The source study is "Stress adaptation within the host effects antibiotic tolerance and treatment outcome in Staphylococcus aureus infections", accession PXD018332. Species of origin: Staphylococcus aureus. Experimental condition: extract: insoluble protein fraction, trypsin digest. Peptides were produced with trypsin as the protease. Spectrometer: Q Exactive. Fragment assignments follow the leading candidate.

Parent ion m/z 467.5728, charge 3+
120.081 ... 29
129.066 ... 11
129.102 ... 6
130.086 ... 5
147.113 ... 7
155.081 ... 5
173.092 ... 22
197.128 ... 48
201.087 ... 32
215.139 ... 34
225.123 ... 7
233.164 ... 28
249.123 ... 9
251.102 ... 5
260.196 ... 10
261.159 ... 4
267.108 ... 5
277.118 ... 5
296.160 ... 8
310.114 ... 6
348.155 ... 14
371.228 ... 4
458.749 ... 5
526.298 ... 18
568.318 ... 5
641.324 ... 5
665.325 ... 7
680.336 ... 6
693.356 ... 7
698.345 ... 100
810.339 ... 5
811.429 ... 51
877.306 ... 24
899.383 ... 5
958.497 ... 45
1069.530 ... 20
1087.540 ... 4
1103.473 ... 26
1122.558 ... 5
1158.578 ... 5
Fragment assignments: imm(F) = 120.08 | y1-H2O = 129.10 | y1-NH3 = 130.09 | y1 = 147.11 | internal AE-CO = 173.09 | internal AE = 201.09 | a2 = 215.14 | b2-H2O = 225.12 | internal FI-CO = 233.16 | internal EF-CO = 249.12 | y2 = 260.20 | internal FI = 261.16 | internal HE = 267.11 | internal EF = 277.12 | b3-H2O = 296.16 | internal GDH = 310.11 | internal AEF = 348.16 | y3-H2O = 371.23 | y4 = 526.30 | y5 = 641.32 | y6-H2O = 680.34 | y6 = 698.35 | y7 = 811.43 | y8 = 958.50 | y9-H2O = 1069.53 | y9 = 1087.54 | y10 = 1158.58
Top hit: EIAEFIGDHEIK (confidence 0.99)
Formula: C63H97N15O21
Precursor mass error: -1.3 ppm
Bond coverage: 9 of 11
Protein match: DegV domain-containing protein SAV1425 (SAV1425, P67370)
Precursor neutral mass: 1399.697 Da
Residues the ladder does not order: E1-I2, H9-E10